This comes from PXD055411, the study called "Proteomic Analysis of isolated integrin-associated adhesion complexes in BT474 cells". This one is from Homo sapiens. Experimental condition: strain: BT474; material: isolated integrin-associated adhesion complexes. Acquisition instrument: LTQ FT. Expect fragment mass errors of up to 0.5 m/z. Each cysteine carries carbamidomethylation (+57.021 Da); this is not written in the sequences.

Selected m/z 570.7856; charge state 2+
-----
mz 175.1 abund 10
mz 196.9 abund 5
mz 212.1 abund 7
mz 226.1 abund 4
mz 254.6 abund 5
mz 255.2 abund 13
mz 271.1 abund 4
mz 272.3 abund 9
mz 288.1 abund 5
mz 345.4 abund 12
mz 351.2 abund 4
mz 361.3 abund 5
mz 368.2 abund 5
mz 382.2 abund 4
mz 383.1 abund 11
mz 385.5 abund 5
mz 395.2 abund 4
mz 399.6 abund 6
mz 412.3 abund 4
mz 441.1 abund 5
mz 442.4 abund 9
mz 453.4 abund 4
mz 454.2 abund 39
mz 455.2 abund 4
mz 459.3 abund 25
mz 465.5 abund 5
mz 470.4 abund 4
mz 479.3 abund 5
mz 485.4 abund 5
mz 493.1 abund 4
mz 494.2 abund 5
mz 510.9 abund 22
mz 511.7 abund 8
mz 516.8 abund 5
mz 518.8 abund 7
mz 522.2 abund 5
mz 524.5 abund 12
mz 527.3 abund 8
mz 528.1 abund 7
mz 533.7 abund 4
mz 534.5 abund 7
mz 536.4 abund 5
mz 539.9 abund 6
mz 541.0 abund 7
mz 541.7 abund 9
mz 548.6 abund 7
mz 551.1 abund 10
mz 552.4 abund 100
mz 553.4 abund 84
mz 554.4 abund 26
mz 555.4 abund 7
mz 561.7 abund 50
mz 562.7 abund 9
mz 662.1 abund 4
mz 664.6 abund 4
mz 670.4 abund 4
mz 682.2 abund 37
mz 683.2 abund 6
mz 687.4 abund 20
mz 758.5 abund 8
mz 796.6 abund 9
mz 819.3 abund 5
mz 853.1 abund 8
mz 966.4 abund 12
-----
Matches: {"GDVGP(ox)AGLP(ox)GP(ox)R": "50%", "none of these": "50%"}
Measured neutral mass: 1139.557 Da
Assigned peaks: 175.1 y1+, 345.4 y3+, 272.3 b3+, 442.4 b5+, 796.6 b9+, 966.4 b11+, 552.4 b7-H2O+, 561.7 precursor-H2O++